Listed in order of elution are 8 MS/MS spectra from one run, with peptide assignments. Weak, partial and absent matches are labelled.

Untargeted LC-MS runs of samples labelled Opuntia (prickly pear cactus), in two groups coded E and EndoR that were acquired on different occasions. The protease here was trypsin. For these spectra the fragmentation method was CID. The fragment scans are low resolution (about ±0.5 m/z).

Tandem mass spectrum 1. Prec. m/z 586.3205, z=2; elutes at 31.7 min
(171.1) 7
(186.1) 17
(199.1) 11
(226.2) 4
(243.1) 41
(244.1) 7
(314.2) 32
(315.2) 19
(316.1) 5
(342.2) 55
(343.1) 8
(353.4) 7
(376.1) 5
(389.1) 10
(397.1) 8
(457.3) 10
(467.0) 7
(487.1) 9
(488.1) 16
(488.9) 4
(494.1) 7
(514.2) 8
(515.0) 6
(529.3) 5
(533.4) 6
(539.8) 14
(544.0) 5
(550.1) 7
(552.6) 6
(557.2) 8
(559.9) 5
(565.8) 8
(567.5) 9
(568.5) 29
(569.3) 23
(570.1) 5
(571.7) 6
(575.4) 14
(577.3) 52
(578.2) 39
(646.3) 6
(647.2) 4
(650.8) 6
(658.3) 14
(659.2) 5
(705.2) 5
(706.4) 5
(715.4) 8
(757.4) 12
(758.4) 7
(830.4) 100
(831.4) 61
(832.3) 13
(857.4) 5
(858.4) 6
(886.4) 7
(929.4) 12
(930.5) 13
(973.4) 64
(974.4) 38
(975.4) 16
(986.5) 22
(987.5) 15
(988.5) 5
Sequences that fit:
1) NAGVN[Deamidated]GAVVIEK | confident, 99%
Peaks accounted for:
m/z 830.4: y8
m/z 831.4: y8+i
m/z 342.2: b4
m/z 577.3: prec-H2O(2+)
m/z 243.1: b3
m/z 314.2: a4
m/z 986.5: y10
m/z 186.1: b2
m/z 987.5: y10+i
m/z 658.3: y6
m/z 929.4: y9
m/z 457.3: b5
m/z 389.1: y3
m/z 514.2: b6
m/z 557.2: a7
m/z 715.4: y7
m/z 659.2: y6+i
m/z 529.3: y11(2+)

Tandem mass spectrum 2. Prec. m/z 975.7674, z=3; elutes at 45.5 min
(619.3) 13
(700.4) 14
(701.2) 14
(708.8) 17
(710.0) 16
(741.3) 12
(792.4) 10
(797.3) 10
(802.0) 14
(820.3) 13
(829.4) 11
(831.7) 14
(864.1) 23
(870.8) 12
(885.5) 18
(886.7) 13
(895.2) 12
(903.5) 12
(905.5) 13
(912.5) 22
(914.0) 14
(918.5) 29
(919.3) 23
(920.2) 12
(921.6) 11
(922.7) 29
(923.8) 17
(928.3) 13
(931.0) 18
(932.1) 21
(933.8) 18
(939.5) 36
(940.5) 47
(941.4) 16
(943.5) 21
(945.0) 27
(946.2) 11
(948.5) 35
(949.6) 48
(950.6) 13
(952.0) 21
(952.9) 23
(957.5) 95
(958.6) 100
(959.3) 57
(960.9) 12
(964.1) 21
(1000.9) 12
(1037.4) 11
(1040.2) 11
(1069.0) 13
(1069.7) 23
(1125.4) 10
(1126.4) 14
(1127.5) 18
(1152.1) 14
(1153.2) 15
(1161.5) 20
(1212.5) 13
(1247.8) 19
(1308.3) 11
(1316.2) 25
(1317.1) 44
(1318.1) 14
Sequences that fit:
1) GDVC[Carbamidomethyl]ATAIHDFEGDQTYSEKPGHDFK picked at isotope +1 | leaning, 65%
Peaks accounted for:
m/z 957.5: y8
m/z 940.5: y8-NH3 or b17(2+)
m/z 939.5: y8-H2O
m/z 1316.2: b24(2+)
m/z 1161.5: b21(2+) or y20(2+)
m/z 700.4: y6
m/z 1069.0: y18(2+)

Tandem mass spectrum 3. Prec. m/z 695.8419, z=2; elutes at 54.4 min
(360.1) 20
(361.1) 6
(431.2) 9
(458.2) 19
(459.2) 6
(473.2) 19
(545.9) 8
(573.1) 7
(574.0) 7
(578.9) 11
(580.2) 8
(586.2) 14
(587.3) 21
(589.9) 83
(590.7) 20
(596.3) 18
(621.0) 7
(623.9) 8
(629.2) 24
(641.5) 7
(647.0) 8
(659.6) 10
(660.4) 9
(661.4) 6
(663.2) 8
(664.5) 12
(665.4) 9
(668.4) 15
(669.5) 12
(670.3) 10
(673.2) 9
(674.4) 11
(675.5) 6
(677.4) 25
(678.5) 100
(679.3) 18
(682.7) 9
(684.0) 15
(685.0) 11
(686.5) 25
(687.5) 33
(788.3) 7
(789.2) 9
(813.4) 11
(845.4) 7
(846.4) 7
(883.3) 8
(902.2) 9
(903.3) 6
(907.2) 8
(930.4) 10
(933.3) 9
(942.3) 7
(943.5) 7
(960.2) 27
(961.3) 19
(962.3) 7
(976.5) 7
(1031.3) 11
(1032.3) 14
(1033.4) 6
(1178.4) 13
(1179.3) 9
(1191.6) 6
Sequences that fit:
1) IVFAN[Deamidated]GSQDPWR | fairly confident, 95%
Peaks accounted for:
m/z 589.9: y10(2+)
m/z 960.2: y8
m/z 360.1: b3
m/z 961.3: y8+i
m/z 458.2: y3
m/z 586.2: b6-NH3
m/z 1178.4: y10
m/z 1031.3: y9
m/z 431.2: b4
m/z 933.3: b9
m/z 673.2: b7-NH3
m/z 1179.3: y10+i
m/z 788.3: y6
m/z 845.4: y7
m/z 573.1: y4
m/z 942.3: y8-H2O
m/z 459.2: y3+i

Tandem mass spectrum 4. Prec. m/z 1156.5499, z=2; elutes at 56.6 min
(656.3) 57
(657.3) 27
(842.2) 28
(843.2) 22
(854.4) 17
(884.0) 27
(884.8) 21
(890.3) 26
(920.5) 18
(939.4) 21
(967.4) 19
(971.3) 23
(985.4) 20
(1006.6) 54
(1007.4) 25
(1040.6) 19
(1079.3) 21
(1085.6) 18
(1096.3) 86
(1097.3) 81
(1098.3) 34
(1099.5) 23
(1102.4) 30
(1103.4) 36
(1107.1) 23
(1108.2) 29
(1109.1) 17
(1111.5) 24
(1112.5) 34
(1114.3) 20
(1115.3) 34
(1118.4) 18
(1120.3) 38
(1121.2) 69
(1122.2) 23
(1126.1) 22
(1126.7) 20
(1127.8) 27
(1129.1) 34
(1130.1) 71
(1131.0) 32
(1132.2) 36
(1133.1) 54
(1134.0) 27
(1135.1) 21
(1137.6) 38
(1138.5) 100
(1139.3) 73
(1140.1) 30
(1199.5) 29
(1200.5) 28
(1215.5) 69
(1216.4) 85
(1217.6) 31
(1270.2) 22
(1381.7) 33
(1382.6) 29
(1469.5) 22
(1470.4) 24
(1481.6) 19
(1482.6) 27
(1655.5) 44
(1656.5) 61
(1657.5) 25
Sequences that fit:
1) VNQMIEDHEPFEGEPLLDAK picked at isotope +1 | fairly confident, 90%
Peaks accounted for:
m/z 1096.3: b9
m/z 1215.5: y11
m/z 656.3: y6
m/z 1655.5: b14
m/z 842.2: y8
m/z 657.3: y6+i
m/z 1470.4: b12+i
m/z 971.3: y9
m/z 1469.5: b12
m/z 1079.3: b9-NH3
m/z 939.4: a8
m/z 985.4: y17(2+)
m/z 967.4: b8
m/z 1481.6: y13
m/z 1118.4: y10

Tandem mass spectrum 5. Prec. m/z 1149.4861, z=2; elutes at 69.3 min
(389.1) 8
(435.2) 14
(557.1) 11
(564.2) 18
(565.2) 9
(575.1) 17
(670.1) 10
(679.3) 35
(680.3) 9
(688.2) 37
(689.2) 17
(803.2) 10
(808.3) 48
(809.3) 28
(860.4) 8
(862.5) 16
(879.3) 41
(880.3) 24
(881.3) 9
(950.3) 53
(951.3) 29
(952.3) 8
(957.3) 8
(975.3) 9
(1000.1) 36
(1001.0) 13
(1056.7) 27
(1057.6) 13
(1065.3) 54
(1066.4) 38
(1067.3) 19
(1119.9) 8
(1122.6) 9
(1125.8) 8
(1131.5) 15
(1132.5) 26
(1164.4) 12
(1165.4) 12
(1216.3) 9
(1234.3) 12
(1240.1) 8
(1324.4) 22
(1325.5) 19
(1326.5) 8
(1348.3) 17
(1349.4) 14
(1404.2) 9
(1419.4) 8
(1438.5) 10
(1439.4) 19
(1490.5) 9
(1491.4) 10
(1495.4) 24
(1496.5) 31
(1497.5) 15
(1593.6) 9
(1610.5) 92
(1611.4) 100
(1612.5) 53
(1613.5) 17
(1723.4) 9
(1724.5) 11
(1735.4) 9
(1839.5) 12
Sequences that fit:
1) GEIC[Carbamidomethyl]DIN[Deamidated]GNC[Carbamidomethyl]VDAAEDELFR | fairly confident, 95%
Peaks accounted for:
m/z 1611.4: y14+i
m/z 1610.5: y14
m/z 1065.3: y9
m/z 950.3: y8
m/z 808.3: y6
m/z 879.3: y7
m/z 1066.4: y9+i
m/z 688.2: b6
m/z 1000.1: y17(2+)
m/z 679.3: y5
m/z 951.3: y8+i
m/z 809.3: y6+i
m/z 880.3: y7+i
m/z 1495.4: y13
m/z 1324.4: y11
m/z 1325.5: y11+i
m/z 564.2: y4
m/z 1348.3: b12
m/z 575.1: b5
m/z 689.2: b6+i
m/z 862.5: y15(2+)
m/z 1349.4: b12+i
m/z 435.2: y3
m/z 1164.4: y10
m/z 557.1: b5-H2O
m/z 803.2: b7
m/z 1438.5: y12
m/z 670.1: b6-H2O
m/z 1593.6: y14-NH3
m/z 1216.3: b11-NH3
m/z 680.3: y5+i
m/z 1490.5: b14
m/z 957.3: b9-NH3
m/z 1419.4: b13
m/z 860.4: b8

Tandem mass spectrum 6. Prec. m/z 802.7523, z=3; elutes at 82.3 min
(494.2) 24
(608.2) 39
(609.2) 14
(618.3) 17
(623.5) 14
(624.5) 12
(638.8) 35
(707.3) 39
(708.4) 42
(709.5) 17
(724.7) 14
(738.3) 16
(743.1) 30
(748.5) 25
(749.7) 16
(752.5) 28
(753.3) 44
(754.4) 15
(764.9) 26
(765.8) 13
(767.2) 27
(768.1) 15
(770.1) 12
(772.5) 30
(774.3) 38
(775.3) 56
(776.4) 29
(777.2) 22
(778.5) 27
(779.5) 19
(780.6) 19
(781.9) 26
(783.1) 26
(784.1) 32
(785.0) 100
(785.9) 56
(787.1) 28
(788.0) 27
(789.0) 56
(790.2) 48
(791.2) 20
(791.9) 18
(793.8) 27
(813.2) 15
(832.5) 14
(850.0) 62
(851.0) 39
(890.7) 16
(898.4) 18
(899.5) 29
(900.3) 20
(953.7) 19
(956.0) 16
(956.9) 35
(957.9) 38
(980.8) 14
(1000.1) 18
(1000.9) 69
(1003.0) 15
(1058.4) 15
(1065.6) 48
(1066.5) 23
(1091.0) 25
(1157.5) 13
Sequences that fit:
1) VGDVIESMQVVSGLGNLVNPSYK picked at isotope +1 | fairly confident, 85%
Peaks accounted for:
m/z 850.0: b17(2+)
m/z 707.3: y6
m/z 608.2: y5
m/z 956.9: b19(2+)
m/z 899.5: b18(2+)
m/z 494.2: y4
m/z 1058.4: b10
m/z 609.2: y5+i
m/z 1157.5: b11

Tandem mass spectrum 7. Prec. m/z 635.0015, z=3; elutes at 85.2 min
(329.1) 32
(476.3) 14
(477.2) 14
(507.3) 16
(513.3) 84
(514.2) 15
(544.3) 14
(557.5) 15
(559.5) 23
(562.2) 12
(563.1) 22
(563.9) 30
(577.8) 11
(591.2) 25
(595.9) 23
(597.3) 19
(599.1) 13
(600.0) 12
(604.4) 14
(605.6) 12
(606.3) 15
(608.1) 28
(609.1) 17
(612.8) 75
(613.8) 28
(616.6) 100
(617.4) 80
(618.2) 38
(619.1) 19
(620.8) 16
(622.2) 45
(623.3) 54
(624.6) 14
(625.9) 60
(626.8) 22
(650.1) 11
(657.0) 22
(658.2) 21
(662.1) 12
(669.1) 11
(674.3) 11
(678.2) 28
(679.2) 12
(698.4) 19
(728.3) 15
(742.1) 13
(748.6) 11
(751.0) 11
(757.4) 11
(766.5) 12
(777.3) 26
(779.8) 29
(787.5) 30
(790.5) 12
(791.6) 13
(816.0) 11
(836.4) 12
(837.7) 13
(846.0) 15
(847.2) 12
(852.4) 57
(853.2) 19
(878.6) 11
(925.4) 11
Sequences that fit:
1) VLDELEEALLVSDFGPR picked at isotope +1 | leaning, 65%
Peaks accounted for:
m/z 612.8: b11(2+)
m/z 329.1: y3
m/z 787.5: b14(2+)
m/z 678.2: y6
m/z 777.3: y7
m/z 591.2: y5
m/z 476.3: y4
m/z 679.2: y6+i
m/z 816.0: b15(2+)

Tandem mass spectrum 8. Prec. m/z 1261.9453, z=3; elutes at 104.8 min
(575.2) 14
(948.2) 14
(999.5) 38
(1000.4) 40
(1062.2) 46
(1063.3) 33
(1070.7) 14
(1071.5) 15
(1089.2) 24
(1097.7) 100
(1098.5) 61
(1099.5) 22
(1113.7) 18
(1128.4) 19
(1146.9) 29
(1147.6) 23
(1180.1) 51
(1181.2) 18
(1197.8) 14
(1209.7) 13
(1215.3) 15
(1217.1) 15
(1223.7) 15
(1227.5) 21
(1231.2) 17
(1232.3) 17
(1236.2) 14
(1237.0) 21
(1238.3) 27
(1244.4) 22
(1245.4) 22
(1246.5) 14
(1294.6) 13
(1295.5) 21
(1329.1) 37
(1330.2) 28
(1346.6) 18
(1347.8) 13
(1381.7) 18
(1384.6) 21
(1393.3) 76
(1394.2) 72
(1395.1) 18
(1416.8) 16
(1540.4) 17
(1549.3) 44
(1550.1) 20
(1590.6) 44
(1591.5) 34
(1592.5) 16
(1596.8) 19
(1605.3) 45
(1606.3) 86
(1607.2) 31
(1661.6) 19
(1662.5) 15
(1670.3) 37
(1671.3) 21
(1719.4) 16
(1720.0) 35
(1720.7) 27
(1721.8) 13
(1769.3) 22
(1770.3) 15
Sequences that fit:
1) DLPN[Deamidated]GGLANVAATVMNLHGFEAPSDYEPTLIEVVDN | tentative, 60%
2) DLPNGGLAN[Deamidated]VAATVMNLHGFEAPSDYEPTLIEVVDN | doubtful, 10%
Too few site-determining ions to place the modification firmly.
Peaks accounted for under the best match:
m/z 1097.7: b22(2+)
m/z 1393.3: b27(2+)
m/z 1180.1: y21(2+)
m/z 1062.2: b21(2+)
m/z 1605.3: b31(2+)
m/z 1590.6: y14
m/z 999.5: y9
m/z 1329.1: b26(2+)
m/z 1670.3: b32(2+)
m/z 1591.5: y14+i
m/z 1238.3: b25-H2O(2+)
m/z 1245.4: y22(2+)
m/z 1769.3: b34(2+) or y34-H2O(2+)
m/z 1295.5: y23(2+)
m/z 1128.4: y10
m/z 1416.8: y26(2+)
m/z 1719.4: b33(2+)
m/z 575.2: y5
m/z 1294.6: b14